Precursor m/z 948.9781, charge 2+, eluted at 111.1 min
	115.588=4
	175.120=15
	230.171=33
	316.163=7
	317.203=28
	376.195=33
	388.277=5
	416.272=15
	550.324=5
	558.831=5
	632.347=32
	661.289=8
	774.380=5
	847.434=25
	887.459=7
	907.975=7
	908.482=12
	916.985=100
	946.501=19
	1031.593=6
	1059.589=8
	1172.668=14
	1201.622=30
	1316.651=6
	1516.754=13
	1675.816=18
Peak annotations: 175.120 is y1+; 230.171 is intact tag; 317.203 is b1+; 376.195 is y3+; 388.277 is a2+; 416.272 is b2+; 632.347 is b4+; 661.289 is y6-CH4SO+; 774.380 is y7-CH4SO+; 847.434 is b6+; 887.459 is y8-CH4SO+; 916.985 is p-CH4SO++; 946.501 is b7+; 1031.593 is a8+; 1059.589 is b8+; 1172.668 is b9+; 1201.622 is y11-CH4SO+; 1316.651 is y12-CH4SO+; 1516.754 is y14-CH4SO+
Putative peptide: (tmt)-SVTDTNVILSM(ox)DNSR
Confidence: 0.99
Mods: a TMT 6/10/11-plex tag on the N-terminus and oxidation on M11
Formula: C74[13C]4H134N21[15N]O30S
Mass error: -2.4 ppm
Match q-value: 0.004
Source protein: Keratin, type II cytoskeletal 2 epidermal (KRT2, P35908)
Protein's organism: Homo sapiens
Specificity: one end was not made by the enzyme

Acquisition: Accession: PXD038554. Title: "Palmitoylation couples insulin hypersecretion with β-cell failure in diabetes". The analysed material came from Mus musculus. The study asks how the depalmitoylation enzyme APT1 (Lypla1) shapes insulin secretion and β-cell failure in diabetes. Palmitoylated proteins were enriched by acyl-resin assisted capture from pancreatic islets of APT1 global knockout mice and profiled by TMT-labelled proteomics to find APT1 substrates, leading to Scamp1. Recorded for this sample: material: pancreatic islets; extract: acyl-RAC palmitoylated protein enrichment. The protease used was trypsin. MS used: Q Exactive HF.